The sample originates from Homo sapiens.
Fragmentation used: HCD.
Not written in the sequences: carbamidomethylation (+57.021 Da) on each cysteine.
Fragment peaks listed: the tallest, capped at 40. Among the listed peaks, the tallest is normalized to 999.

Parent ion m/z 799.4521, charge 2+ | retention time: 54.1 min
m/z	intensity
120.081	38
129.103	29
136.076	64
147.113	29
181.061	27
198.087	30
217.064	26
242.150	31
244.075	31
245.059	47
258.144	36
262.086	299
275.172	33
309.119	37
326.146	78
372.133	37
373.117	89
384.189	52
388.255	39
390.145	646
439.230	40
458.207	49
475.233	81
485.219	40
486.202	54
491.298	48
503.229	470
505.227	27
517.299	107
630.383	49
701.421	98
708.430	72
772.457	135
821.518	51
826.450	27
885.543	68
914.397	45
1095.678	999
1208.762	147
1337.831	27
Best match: M[Oxidation]NQLPLLAAIEIQK (prob. 99%)
Intensity explained: 88%; Protein: Biotinidase (BTD, P43251); Location: 273-286; Protein's organism: Homo sapiens; Neutral mass: 1596.890 Da; Order not fixed by the main ion series: M1-N2, P5-L6
Ions assigned:
- 1095.678: y10
- 390.145: b3
- 503.229: b4
- 262.086: b2
- 1208.762: y11
- 772.457: y7
- 517.299: y4
- 701.421: y6
- 373.117: b3-17
- 475.233: a4
- 326.146: b3-64
- 885.543: y8
- 486.202: b4-17
- 630.383: y5
- 491.298: y9-17(2+)
- 245.059: b2-17
- 439.230: b4-64
- 485.219: b4-18
- 388.255: y3
- 372.133: b3-18
- 258.144: y2-17
- 275.172: y2
- 242.150: int(QL)
- 244.075: b2-18
- 198.087: b2-64
- 129.103: y1-18
- 147.113: y1
- 826.450: b7